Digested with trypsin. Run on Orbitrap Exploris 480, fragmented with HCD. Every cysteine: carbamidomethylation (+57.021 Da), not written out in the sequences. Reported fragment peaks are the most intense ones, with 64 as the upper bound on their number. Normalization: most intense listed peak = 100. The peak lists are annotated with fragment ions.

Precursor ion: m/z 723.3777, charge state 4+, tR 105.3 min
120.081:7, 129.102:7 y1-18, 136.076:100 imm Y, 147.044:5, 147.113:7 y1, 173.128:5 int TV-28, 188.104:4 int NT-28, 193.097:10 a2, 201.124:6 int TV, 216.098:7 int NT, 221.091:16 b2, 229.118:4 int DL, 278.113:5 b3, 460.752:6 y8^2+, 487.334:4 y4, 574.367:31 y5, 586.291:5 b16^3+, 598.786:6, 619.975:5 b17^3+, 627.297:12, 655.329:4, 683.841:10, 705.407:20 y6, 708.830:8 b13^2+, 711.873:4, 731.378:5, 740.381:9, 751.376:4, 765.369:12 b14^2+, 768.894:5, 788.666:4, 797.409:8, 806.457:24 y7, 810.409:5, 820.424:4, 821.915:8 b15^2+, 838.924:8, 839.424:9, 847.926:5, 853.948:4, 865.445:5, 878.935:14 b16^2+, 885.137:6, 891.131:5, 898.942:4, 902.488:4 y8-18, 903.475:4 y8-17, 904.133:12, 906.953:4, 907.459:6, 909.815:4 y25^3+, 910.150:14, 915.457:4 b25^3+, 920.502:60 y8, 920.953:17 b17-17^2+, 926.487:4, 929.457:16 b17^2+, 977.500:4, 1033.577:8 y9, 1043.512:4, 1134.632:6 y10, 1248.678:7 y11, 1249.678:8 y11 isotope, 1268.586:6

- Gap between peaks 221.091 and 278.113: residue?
  With a residue mass of 57.021, glycine (G) matches the gap of 57.022.

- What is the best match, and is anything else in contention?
  YGGTDVNTRTVHDLLNTINTMSARIK
Confidence: high, 99%

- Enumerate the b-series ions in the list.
  b2, b3, b13, b14, b15, b16, b17 and b25.

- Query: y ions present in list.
  y1, y4, y5, y6, y7, y8, y9, y10, y11 and y25.